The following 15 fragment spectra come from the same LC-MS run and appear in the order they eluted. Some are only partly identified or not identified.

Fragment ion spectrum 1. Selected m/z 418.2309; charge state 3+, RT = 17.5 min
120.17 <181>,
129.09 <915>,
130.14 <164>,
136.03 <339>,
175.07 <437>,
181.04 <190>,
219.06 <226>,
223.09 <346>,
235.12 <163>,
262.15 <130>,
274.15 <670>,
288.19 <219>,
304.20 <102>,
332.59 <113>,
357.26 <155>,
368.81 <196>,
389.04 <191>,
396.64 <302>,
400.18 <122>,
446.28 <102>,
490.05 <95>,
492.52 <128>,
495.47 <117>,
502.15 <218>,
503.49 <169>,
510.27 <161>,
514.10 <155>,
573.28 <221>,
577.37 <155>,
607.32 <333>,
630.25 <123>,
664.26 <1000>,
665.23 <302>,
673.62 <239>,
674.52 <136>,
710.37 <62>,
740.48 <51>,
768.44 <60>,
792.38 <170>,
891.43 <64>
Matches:
1) VFDVKGPPTHR (confidence 99%)
Assigned peaks:
m/z 120.17: imm F
m/z 175.07: y1
m/z 219.06: a2
m/z 304.20: y5++
m/z 332.59: y6++
m/z 396.64: y7++
m/z 446.28: y8++
m/z 510.27: y4
m/z 577.37: y10++
m/z 607.32: y5
m/z 664.26: y6
m/z 665.23: y6 iso1
m/z 792.38: y7
m/z 891.43: y8

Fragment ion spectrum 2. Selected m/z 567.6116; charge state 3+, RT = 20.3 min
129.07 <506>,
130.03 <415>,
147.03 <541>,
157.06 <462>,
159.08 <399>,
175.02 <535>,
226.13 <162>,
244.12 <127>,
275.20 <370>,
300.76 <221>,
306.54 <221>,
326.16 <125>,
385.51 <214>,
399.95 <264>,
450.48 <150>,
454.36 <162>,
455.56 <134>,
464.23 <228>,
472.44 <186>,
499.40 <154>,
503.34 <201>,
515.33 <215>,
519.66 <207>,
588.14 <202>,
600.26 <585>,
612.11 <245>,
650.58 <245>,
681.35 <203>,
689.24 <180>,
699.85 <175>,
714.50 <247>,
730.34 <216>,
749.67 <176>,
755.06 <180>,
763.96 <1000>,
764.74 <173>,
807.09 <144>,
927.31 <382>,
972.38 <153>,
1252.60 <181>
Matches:
1) SSPERNDWEPLDKK (confidence 99%)
Assigned peaks:
m/z 129.07: y1-H2O
m/z 147.03: y1
m/z 157.06: b2-H2O
m/z 159.08: imm W
m/z 175.02: b2
m/z 244.12: a3
m/z 275.20: y2
m/z 300.76: y5++
m/z 503.34: y4
m/z 600.26: y5
m/z 755.06: y12-H2O++
m/z 763.96: y12++
m/z 972.38: b8

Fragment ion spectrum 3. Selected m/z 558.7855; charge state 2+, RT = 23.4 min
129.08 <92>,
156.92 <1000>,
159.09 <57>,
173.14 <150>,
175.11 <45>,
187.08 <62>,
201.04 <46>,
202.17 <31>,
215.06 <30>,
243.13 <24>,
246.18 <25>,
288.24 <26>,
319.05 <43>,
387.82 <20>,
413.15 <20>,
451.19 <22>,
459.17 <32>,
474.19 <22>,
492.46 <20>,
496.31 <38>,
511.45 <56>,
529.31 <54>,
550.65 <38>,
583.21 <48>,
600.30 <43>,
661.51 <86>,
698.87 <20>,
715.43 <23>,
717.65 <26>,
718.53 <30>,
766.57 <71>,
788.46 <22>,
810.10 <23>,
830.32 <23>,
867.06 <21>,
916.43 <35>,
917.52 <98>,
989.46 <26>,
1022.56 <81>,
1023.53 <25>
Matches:
1) SLSNDAPSVAR (confidence 99%)
Assigned peaks:
m/z 156.92: y1-H2O
m/z 173.14: a2
m/z 175.11: y1
m/z 201.04: b2
m/z 246.18: y2
m/z 288.24: b3
m/z 529.31: y5
m/z 583.21: y6-NH3
m/z 600.30: y6
m/z 715.43: y7
m/z 916.43: y9

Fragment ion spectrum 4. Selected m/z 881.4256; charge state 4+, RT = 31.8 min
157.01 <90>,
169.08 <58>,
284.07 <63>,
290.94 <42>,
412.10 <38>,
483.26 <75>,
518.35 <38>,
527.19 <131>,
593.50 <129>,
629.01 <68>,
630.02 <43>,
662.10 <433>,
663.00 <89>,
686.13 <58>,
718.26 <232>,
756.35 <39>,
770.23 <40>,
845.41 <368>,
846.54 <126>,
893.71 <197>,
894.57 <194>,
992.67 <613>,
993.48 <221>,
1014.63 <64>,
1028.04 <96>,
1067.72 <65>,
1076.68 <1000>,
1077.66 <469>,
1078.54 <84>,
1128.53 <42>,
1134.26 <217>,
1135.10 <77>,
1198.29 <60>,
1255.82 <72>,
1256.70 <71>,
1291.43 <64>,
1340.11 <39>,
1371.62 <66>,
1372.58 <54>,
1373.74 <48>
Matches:
1) ASAPRPPPAPADGADPAPVEESEARPDGEGSPSKGR (confidence 90%)
Assigned peaks:
m/z 157.01: y1-H2O
m/z 290.94: b6++
m/z 483.26: b5
m/z 527.19: y5-NH3
m/z 593.50: b13++
m/z 629.01: b14++
m/z 662.10: y19+++
m/z 718.26: y21+++
m/z 770.23: b17++
m/z 845.41: b9
m/z 846.54: b9 iso1
m/z 893.71: y27+++
m/z 992.67: y19++
m/z 1028.04: y20++
m/z 1067.72: y21-H2O++
m/z 1076.68: y21++
m/z 1128.53: b12
m/z 1134.26: y22++
m/z 1198.29: y24++
m/z 1255.82: y25++
m/z 1291.43: y26++
m/z 1340.11: y27++
m/z 1371.62: b15
m/z 1372.58: b15 iso1

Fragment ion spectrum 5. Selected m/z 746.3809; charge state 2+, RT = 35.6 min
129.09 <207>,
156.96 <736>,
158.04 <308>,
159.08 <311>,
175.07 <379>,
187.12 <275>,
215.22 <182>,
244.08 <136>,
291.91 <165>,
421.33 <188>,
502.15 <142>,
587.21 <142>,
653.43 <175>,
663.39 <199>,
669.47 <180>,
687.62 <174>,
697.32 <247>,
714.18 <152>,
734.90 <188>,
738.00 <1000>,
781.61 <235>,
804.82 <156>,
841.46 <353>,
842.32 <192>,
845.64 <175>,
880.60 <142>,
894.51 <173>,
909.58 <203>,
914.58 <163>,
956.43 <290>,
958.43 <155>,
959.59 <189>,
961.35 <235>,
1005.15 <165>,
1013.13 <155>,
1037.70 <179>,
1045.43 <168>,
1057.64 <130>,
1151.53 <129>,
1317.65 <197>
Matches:
1) RALQEFSELNER (confidence 90%)
Assigned peaks:
m/z 129.09: a1
m/z 156.96: y1-H2O
m/z 175.07: y1
m/z 894.51: y7
m/z 961.35: b8
m/z 1057.64: b9-NH3
m/z 1151.53: y9
m/z 1317.65: b11

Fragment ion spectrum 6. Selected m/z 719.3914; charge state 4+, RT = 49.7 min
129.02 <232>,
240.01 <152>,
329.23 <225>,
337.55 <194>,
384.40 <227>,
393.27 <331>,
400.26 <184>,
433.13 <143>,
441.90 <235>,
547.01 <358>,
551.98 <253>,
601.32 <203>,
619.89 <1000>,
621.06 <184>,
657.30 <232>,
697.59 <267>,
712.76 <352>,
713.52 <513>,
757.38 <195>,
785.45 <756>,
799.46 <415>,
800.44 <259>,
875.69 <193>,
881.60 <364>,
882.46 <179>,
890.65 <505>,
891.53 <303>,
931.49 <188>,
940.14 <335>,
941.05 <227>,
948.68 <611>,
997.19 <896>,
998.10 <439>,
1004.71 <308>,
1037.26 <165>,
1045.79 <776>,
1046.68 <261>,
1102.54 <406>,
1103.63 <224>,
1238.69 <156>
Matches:
1) QRPFQQPPPAAVQQAQPMSQITGLKK (confidence 60%)
Assigned peaks:
m/z 129.02: y1-H2O
m/z 329.23: b5++
m/z 393.27: b6++
m/z 441.90: b7++
m/z 551.98: y10++
m/z 657.30: b5
m/z 697.59: y20+++
m/z 757.38: a6
m/z 785.45: b6
m/z 948.68: y18++
m/z 997.19: y19++
m/z 1045.79: y20++
m/z 1102.54: y10
m/z 1103.63: y10 iso1

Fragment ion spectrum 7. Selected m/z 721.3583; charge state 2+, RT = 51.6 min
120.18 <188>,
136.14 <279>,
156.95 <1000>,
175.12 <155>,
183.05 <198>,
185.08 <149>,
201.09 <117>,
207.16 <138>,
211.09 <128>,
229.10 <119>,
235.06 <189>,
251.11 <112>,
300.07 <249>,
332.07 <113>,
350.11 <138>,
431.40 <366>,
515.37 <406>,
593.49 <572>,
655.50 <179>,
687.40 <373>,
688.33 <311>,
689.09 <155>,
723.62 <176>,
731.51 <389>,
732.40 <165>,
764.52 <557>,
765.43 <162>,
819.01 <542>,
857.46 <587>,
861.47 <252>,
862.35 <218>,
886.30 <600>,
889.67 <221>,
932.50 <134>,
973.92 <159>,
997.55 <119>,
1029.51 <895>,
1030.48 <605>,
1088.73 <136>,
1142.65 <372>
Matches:
1) SDPLPAPSQCALSR (confidence 99%)
Assigned peaks:
m/z 175.12: y1 or a2
m/z 185.08: b2-H2O
m/z 300.07: b3
m/z 431.40: y8++
m/z 515.37: y10++
m/z 764.52: y7
m/z 765.43: b8
m/z 861.47: y8
m/z 932.50: y9
m/z 1029.51: y10
m/z 1030.48: y10 iso1
m/z 1142.65: y11

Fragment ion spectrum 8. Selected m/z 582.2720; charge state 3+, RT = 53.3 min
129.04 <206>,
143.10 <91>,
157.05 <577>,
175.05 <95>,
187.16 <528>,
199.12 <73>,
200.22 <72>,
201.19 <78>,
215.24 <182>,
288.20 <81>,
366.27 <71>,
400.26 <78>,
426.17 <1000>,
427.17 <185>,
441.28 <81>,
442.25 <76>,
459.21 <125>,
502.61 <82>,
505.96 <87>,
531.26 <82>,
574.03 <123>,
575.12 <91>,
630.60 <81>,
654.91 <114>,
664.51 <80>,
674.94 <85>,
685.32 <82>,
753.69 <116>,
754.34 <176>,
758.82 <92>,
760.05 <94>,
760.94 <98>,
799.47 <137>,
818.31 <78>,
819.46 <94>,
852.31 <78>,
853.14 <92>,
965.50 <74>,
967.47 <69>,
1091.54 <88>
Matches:
1) AASSGGGSDACPEGPRAVR (confidence 90%)
Assigned peaks:
m/z 143.10: b2
m/z 157.05: y1-H2O
m/z 175.05: y1
m/z 288.20: b8++
m/z 441.28: y8++
m/z 505.96: y16+++
m/z 574.03: b14++
m/z 758.82: y16++
m/z 967.47: y9-NH3

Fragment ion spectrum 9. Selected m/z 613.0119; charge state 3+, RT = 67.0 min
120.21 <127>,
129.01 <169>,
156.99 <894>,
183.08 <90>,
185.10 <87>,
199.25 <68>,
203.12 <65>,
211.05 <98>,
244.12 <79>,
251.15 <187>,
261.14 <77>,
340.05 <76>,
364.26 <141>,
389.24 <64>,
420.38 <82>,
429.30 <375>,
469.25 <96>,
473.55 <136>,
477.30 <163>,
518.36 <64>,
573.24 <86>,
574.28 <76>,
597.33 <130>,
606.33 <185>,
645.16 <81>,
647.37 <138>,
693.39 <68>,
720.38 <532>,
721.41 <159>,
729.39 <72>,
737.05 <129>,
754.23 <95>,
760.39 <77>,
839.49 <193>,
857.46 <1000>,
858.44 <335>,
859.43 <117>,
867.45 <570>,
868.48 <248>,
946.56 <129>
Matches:
1) HLIIENFIPLEEKNK (confidence 99%)
Assigned peaks:
m/z 120.21: imm F
m/z 129.01: y1-H2O
m/z 183.08: b3++
m/z 244.12: y2-NH3
m/z 251.15: b2
m/z 261.14: y2
m/z 364.26: b3
m/z 389.24: y3
m/z 420.38: y7-H2O++
m/z 429.30: y7++
m/z 477.30: b4
m/z 518.36: y4
m/z 606.33: b5
m/z 647.37: y5
m/z 720.38: b6
m/z 721.41: b6 iso1
m/z 760.39: y6
m/z 839.49: y7-H2O or a7
m/z 857.46: y7
m/z 858.44: y7 iso1
m/z 867.45: b7
m/z 868.48: b7 iso1

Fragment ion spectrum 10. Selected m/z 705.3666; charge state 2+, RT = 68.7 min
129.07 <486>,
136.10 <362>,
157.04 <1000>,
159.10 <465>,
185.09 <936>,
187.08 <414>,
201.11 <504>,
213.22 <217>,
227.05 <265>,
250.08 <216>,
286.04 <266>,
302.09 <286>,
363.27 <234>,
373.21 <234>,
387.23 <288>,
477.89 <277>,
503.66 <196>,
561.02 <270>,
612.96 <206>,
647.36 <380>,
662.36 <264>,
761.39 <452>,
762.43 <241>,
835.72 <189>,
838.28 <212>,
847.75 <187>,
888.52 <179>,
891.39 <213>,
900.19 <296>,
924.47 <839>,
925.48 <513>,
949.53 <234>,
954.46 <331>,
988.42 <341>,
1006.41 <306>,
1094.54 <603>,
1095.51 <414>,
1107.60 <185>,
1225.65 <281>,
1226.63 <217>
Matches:
1) ALMGLYNGQVLCK (confidence 99%)
Assigned peaks:
m/z 129.07: y1-H2O
m/z 136.10: imm Y
m/z 157.04: a2
m/z 185.09: b2
m/z 250.08: y2
m/z 363.27: y3
m/z 373.21: b4
m/z 647.36: y6
m/z 761.39: y7
m/z 762.43: y7 iso1
m/z 924.47: y8
m/z 925.48: y8 iso1
m/z 1094.54: y10
m/z 1095.51: y10 iso1
m/z 1225.65: y11
m/z 1226.63: y11 iso1

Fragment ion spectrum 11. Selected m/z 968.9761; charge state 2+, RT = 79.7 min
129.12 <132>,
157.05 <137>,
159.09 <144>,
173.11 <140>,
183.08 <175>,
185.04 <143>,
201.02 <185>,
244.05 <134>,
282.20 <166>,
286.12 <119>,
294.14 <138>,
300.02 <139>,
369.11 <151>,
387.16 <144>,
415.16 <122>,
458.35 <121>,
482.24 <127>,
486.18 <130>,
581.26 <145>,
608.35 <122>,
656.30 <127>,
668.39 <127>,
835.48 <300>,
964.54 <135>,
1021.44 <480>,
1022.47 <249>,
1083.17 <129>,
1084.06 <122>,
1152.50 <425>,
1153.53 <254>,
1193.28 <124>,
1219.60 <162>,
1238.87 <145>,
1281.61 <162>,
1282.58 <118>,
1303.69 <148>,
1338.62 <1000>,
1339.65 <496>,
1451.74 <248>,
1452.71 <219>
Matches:
1) VTVDALGEMGEGGLRGTFQ (confidence 99%)
Assigned peaks:
m/z 129.12: y1-H2O
m/z 173.11: a2
m/z 183.08: b2-H2O
m/z 201.02: b2
m/z 282.20: b3-H2O
m/z 294.14: y2
m/z 387.16: a4
m/z 415.16: b4
m/z 458.35: a5
m/z 486.18: b5
m/z 581.26: b6-H2O
m/z 608.35: y5
m/z 656.30: b7
m/z 835.48: y8
m/z 964.54: y9
m/z 1021.44: y10
m/z 1022.47: y10 iso1
m/z 1152.50: y11
m/z 1153.53: y11 iso1
m/z 1281.61: y12
m/z 1282.58: y12 iso1
m/z 1338.62: y13
m/z 1339.65: y13 iso1
m/z 1451.74: y14
m/z 1452.71: y14 iso1

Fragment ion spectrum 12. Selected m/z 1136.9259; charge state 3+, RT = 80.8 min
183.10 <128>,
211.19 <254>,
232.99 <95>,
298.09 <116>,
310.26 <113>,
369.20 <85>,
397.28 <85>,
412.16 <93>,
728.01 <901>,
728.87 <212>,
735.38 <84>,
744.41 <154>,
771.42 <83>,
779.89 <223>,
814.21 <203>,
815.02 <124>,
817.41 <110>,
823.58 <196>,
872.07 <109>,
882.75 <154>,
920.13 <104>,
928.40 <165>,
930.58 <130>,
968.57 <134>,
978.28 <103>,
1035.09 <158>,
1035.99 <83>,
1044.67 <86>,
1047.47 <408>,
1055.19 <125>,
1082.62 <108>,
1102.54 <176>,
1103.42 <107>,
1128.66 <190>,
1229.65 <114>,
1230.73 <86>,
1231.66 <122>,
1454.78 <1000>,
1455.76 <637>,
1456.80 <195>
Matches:
1) TMVSQQEKGIEGAQASPLVPGAGEIINTDNIIK (confidence 90%)
Assigned peaks:
m/z 232.99: b2
m/z 728.01: y14++
m/z 744.41: b14++
m/z 779.89: b15++
m/z 817.41: y7
m/z 823.58: b16++
m/z 872.07: b17++
m/z 882.75: y17++
m/z 928.40: b18++
m/z 930.58: y8
m/z 978.28: b19++
m/z 1055.19: b21++
m/z 1102.54: b10
m/z 1103.42: b10 iso1
m/z 1229.65: y11
m/z 1230.73: y11 iso1
m/z 1454.78: y14
m/z 1455.76: y14 iso1

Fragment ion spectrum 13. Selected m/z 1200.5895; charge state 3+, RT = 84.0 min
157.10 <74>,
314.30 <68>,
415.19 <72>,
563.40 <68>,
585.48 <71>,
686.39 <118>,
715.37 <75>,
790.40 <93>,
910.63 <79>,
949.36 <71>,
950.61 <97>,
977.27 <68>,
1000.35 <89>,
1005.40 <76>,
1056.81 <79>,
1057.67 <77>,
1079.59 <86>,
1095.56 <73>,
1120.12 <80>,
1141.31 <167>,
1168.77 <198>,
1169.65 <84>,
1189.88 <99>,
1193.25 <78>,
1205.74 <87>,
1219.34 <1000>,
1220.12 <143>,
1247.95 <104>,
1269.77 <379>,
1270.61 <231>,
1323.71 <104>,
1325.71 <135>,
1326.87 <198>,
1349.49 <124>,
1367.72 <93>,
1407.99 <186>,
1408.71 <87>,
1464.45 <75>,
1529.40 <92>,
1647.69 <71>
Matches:
1) LEATEEIYLTPVQRPPDPAEPTSTFMPPTESR (confidence 90%)
Assigned peaks:
m/z 157.10: y1-H2O
m/z 314.30: b3
m/z 415.19: b4
m/z 686.39: y6
m/z 910.63: b16-H2O++
m/z 949.36: b8
m/z 977.27: b17++
m/z 1120.12: y30+++
m/z 1219.34: y22++
m/z 1269.77: y23++
m/z 1407.99: y25++
m/z 1464.45: y26++
m/z 1647.69: y15

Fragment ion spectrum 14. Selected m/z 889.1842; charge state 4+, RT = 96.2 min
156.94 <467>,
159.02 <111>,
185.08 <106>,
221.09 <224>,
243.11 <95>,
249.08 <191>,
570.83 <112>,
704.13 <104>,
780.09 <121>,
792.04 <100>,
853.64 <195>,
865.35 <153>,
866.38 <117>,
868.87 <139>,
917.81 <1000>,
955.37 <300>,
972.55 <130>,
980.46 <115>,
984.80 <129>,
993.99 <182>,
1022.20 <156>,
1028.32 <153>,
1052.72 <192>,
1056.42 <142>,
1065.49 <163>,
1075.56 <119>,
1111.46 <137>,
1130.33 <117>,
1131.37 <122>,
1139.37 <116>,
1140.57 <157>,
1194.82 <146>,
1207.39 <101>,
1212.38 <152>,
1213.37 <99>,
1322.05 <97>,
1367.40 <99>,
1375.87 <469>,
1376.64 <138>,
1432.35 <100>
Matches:
1) TFLEAELPDDFTAHLFMSFSNKFPHSSPNVK (confidence 90%)
Assigned peaks:
m/z 221.09: a2
m/z 249.08: b2
m/z 570.83: y10++
m/z 865.35: y8
m/z 917.81: y24+++
m/z 955.37: y25+++
m/z 1052.72: y18++
m/z 1131.37: b10
m/z 1140.57: y10
m/z 1207.39: b21++
m/z 1212.38: y21++
m/z 1375.87: y24++
m/z 1432.35: y25++

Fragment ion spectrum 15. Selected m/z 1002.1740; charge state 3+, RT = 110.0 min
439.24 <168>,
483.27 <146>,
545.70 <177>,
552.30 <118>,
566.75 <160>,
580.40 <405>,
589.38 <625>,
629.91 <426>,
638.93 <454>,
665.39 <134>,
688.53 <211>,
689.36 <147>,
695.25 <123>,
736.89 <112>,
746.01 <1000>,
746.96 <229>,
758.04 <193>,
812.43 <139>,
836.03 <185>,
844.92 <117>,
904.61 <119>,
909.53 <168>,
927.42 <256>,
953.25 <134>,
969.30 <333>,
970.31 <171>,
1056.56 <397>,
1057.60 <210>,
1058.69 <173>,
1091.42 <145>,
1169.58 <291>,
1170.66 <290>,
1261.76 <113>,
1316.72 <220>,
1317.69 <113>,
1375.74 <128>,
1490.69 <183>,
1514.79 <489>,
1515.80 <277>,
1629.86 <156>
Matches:
1) LTMHLVEEHSVVDPTFIEDFLLTYR (confidence 99%)
Assigned peaks:
m/z 439.24: y3
m/z 483.27: b4
m/z 545.70: b9++
m/z 552.30: y4
m/z 580.40: b10-H2O++
m/z 589.38: b10++
m/z 638.93: b11++
m/z 665.39: y5
m/z 688.53: b12++
m/z 695.25: b6
m/z 736.89: b13-H2O++
m/z 746.01: b13++
m/z 758.04: y12++
m/z 812.43: y6
m/z 836.03: b15-H2O++
m/z 844.92: b15++
m/z 909.53: b16-H2O++ or y7-H2O
m/z 927.42: y7
m/z 1056.56: y8
m/z 1057.60: y8 iso1
m/z 1091.42: y18++
m/z 1169.58: y9
m/z 1261.76: y21++
m/z 1316.72: y10
m/z 1317.69: y10 iso1
m/z 1375.74: b12
m/z 1490.69: b13
m/z 1514.79: y12
m/z 1515.80: y12 iso1
m/z 1629.86: y13

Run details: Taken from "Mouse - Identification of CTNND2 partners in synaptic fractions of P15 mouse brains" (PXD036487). This sample is of Mus musculus origin. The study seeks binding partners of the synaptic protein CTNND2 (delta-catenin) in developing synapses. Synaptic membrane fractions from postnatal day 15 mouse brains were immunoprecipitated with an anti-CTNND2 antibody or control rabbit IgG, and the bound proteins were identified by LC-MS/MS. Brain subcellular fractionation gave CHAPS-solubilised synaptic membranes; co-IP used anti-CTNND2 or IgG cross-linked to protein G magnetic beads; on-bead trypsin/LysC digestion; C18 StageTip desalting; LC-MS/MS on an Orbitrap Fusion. Experimental condition: strain: Swiss; material: brain synaptic membrane fraction; time: postnatal day 15. The enzyme used for digestion was trypsin. Instrument: Orbitrap Fusion; fragmentation: HCD. Fragment tolerance: 0.5 m/z.